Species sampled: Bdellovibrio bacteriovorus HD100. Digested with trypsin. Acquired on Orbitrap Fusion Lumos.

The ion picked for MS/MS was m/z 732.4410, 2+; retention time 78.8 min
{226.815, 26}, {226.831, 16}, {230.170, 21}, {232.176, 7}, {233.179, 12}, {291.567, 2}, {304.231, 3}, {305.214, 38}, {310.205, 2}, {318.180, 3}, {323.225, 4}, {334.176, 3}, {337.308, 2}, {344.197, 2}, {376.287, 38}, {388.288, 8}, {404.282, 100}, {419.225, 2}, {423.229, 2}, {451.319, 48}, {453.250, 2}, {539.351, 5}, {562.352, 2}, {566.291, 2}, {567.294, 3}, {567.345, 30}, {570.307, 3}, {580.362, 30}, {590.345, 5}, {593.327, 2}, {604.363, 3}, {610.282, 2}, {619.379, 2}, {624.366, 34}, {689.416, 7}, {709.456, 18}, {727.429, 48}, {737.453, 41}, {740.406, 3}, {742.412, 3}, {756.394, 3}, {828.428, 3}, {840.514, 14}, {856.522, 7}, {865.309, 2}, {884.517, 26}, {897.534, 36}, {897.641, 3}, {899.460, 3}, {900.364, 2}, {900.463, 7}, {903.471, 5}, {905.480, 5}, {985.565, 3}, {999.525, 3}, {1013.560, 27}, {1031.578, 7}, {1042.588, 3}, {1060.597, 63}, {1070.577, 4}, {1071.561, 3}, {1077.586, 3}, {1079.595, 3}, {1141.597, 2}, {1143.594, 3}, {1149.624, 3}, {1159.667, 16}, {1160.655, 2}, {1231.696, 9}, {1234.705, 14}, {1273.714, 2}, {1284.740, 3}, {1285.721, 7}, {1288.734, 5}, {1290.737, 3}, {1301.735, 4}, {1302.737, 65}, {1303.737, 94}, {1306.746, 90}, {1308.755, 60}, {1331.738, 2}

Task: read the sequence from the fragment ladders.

The neutral mass is 1462.867 Da for the 2+ precursor at m/z 732.4410.

y series read C-terminus first; origin at water plus a proton (19.018):
y1 451.319: +432.301 = K(+304.21)
y2 580.362: +129.043 = E
y3 727.429: +147.067 = F
y4 840.514: +113.085 = L/I
y5 897.534: +57.020 = G
y6 1060.597: +163.063 = Y
How far from the last y ion to MH+? 403.28 = V with the terminal +304.21

b ladder from the N-terminus, baseline proton = 1.007:
b1 404.282: +403.275 = V with the terminal +304.21
b2 567.345: +163.063 = Y
b3 624.366: +57.021 = G
b4 737.453: +113.087 = L/I
b5 884.517: +147.064 = F
b6 1013.560: +129.043 = E
Remaining mass between the last b ion and MH+ - H2O: 432.30 = K(+304.21)

[+304.2071]-VYGLFEK[+304.2071], calculated mass 1462.868 Da, is the peptide that was matched. The steps do not tell L from I, so the letters chosen there are not shown by the ladders.

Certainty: 0.99
Ion assignments:
305.214  tag ion
318.180  int GLF
334.176  int YGL
376.287  a1
404.282  b1
451.319  y1
539.351  a2
562.352  y2-H2O
567.345  b2
580.362  y2
624.366  b3
709.456  a4
727.429  y3
737.453  b4
840.514  y4
856.522  a5
884.517  b5
897.534  y5
985.565  a6
1013.560  b6
1042.588  y6-H2O
1060.597  y6